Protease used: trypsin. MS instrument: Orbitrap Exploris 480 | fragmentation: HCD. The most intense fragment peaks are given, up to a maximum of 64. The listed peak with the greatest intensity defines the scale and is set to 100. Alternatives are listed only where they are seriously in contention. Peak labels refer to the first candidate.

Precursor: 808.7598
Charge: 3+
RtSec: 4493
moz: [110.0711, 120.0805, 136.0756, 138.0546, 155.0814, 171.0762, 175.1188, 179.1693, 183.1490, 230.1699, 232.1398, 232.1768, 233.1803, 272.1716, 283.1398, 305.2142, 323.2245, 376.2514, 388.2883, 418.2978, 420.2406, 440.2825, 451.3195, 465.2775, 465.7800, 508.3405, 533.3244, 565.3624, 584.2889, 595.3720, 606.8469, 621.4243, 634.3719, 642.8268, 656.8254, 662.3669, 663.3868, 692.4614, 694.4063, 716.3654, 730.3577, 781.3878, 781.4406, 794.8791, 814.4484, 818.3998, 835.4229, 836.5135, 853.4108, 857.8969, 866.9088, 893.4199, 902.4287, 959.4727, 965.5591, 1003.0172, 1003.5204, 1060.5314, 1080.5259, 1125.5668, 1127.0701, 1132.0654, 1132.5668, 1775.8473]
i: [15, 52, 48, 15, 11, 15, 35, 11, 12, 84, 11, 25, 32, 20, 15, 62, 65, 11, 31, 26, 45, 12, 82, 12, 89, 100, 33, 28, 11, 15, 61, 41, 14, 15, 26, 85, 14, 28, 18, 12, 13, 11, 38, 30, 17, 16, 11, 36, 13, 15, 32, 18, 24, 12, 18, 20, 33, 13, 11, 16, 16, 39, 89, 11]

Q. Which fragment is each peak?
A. 120.0805 (F immonium), 136.0756 (Y immonium), 305.2142 (tag ion), 420.2406 (b1), 451.3195 (y1), 508.3405 (y2), 621.4243 (y3), 656.8254 (b9 2+), 692.4614 (y4), 730.3577 (b10 2+), 794.8791 (b11 2+), 818.3998 (b5-NH3), 835.4229 (b5), 836.5135 (y6), 857.8969 (b13-H2O 2+), 866.9088 (b13 2+), 893.4199 (b14-H2O 2+), 902.4287 (b14 2+), 965.5591 (y7), 1003.0172 (y16 2+), 1003.5204 (y16 2+ isotope), 1080.5259 (b7-NH3)

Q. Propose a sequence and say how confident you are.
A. (tmtpro)-DSGRDYVSQFEGSALGK(tmtpro) (99%)

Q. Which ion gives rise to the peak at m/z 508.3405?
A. m/z 508.3405 corresponds to y2, i.e. the last 2 residues (GK), charge 1+.